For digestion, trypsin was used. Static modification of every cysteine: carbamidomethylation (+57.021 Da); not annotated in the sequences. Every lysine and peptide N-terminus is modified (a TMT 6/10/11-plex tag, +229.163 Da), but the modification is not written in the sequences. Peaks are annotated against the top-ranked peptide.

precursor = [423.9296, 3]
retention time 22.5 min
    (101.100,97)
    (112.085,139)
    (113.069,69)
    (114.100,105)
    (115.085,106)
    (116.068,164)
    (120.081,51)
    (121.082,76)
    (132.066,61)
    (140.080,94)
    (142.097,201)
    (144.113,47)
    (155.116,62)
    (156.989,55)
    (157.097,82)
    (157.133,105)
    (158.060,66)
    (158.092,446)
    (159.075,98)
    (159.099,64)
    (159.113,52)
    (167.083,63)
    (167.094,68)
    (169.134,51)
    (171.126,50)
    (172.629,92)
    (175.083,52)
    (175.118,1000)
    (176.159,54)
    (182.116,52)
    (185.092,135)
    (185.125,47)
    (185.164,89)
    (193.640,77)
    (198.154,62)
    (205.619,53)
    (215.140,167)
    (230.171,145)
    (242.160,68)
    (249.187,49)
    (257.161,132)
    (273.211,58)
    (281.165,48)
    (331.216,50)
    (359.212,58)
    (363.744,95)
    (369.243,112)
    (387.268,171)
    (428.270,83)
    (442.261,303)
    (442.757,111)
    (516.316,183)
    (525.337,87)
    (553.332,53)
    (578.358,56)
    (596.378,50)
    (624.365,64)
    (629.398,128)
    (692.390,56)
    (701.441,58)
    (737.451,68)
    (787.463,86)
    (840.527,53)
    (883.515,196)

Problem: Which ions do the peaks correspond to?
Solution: 112.085 Imm-R-NH3 | 157.097 PS-CO internal | 158.092 y1-NH3 | 159.075 SA internal | 175.118 y1 | 185.092 PS internal | 193.640 b1 2+ | 242.160 b2 2+ | 257.161 y2-NH3 | 387.268 y3 | 442.261 b6 2+ | 442.757 y8 2+ | 516.316 y4 | 553.332 b3-NH3 | 624.365 b4-NH3 | 629.398 y5 | 737.451 b5-NH3 | 787.463 y7 | 883.515 b6

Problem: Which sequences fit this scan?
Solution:
#1 RPSALELVR 98%

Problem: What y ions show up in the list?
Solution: y1, y3, y4, y5, y7 and y8.

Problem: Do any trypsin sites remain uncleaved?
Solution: None were missed.

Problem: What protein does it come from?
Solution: Protein kinase domain-containing protein (HaLaN_31340, A0A6A0AJC9, Haematococcus lacustris), residues 65 to 73.